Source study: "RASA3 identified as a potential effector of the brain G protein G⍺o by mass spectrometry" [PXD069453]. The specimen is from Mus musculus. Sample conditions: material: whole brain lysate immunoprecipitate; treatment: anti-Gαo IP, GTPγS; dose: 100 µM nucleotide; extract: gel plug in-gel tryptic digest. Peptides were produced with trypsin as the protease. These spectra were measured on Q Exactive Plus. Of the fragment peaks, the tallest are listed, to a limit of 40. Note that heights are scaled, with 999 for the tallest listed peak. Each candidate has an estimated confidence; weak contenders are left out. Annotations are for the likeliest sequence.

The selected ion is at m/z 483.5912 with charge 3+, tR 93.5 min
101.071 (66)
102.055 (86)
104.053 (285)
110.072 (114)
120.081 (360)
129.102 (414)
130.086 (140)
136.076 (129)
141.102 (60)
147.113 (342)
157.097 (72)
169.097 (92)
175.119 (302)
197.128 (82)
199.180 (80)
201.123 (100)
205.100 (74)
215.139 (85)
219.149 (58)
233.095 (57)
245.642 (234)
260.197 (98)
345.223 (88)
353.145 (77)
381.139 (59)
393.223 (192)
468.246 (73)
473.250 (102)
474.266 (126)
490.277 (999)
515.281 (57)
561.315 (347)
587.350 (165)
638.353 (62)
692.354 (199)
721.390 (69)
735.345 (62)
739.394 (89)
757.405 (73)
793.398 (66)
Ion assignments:
- 175.12: y1 +R
- 393.22: y3 +AF
- 490.28: y4 +P
- 245.64: y4^2
- 561.32: y5 +A
- 692.35: y6 +M
- 793.40: y7 +T
- 757.41: b7
- 473.25: y4-17
- 468.25: b4-18
- 638.35: b6-18
- 739.39: b7-18
- 102.06: a1
- 215.14: a2
- 141.10: AP-28 internal
- 169.10: AP internal
- 205.10: TM-28 internal
- 233.10: TM internal
- 104.05: imm M
- 120.08: imm F
Best match: EIKDGITMAPAFR (prob. 99%)
Precursor error: +1.7 ppm
Explained intensity: 62%
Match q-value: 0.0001
Organism: Mus musculus
Precursor neutral mass: 1447.752 Da
Residues whose order the peaks leave open: E1-I6, A11-F12